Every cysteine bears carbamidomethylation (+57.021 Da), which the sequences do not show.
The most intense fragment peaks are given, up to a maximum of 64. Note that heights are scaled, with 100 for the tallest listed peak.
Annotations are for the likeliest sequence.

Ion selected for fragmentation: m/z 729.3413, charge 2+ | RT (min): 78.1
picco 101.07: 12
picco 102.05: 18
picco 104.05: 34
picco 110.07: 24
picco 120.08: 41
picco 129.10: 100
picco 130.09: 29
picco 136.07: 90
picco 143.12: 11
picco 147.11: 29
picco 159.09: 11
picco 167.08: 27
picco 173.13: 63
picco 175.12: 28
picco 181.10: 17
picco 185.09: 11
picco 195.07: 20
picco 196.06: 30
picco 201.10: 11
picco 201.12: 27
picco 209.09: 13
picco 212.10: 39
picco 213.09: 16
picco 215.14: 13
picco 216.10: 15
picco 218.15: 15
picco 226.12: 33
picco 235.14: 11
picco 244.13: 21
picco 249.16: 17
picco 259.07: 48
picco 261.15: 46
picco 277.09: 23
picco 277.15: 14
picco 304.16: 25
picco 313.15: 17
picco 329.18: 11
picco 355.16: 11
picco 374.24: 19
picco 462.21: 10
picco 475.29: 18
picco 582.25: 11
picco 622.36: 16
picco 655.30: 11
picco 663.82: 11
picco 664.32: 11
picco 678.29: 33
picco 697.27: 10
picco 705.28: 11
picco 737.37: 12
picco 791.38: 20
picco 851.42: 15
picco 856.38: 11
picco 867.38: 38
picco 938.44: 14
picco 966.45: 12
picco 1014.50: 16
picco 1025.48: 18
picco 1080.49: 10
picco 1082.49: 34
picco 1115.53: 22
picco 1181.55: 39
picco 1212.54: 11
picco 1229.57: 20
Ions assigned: 104.05 -> imm(M); 120.08 -> imm(F); 129.10 -> y1-H2O; 130.09 -> y1-NH3; 136.07 -> imm(Y); 147.11 -> y1; 201.10 -> a2; 244.13 -> y2-NH3; 261.15 -> y2; 313.15 -> PNT internal; 329.18 -> TLN internal; 374.24 -> y3; 475.29 -> y4; 622.36 -> y5; 655.30 -> y11-NH3²⁺; 663.82 -> y11²⁺; 664.32 -> y11²⁺ iso1; 705.28 -> PNTYND internal; 737.37 -> y6; 851.42 -> y7; 1014.50 -> y8; 1115.53 -> y9; 1212.54 -> y10-NH3; 1229.57 -> y10
Ranking:
1) MPNTYNDFTLNK	almost certain
Modifications: none
Elemental formula: C64H96N16O21S
Calculated mass: 1456.6657 Da
Error: +1.6 ppm
Cleavages seen: 11 of 11
Measured neutral mass: 1456.668 Da
Residues whose order the peaks leave open: none

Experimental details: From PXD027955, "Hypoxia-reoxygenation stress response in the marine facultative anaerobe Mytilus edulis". The specimen is from Mytilus edulis. The sample: material: digestive gland mitochondria; extract: phosphoprotein enrichment; treatment: normoxic control. Enzyme used for proteolysis: trypsin. The data come from Q Exactive.